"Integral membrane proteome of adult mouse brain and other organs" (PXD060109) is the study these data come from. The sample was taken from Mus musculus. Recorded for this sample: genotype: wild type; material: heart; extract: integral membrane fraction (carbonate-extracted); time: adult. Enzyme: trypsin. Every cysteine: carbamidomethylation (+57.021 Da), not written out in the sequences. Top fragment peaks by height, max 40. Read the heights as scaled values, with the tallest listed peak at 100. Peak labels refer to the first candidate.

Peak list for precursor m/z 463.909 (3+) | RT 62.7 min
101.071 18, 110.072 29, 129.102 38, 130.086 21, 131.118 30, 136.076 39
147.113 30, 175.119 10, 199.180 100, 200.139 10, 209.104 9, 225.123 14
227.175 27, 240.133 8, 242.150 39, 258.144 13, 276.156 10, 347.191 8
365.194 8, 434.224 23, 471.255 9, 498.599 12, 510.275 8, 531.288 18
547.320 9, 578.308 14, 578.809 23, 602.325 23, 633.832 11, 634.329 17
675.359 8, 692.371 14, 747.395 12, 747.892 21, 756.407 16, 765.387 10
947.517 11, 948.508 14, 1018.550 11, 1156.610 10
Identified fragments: 175.12 (y1 +R), 531.29 (y4 +NT(fo)L), 602.33 (y5 +A), 765.39 (y6 +Y), 242.15 (b2 +IQ), 471.26 (b4 +TQ), 225.12 (b2-NH3), 101.07 (immonium Q), 136.08 (immonium Y)
Proposed sequence: IQTQPGYANT(fo)LR (confidence 0.85)
Mods: formylation on T10 | Formula: C60H96N18O20 | Theoretical neutral mass: 1388.7048 Da | Matched intensity: 24% | Cleavages seen: 6 of 11 | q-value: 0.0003 | Protein: Solute carrier family 25 member 3 (Slc25a3, Q8VEM8) | Protein's organism: Mus musculus | Residues the ladder does not order: I1-Q2, T3-Q4, P5-G6, N9-L11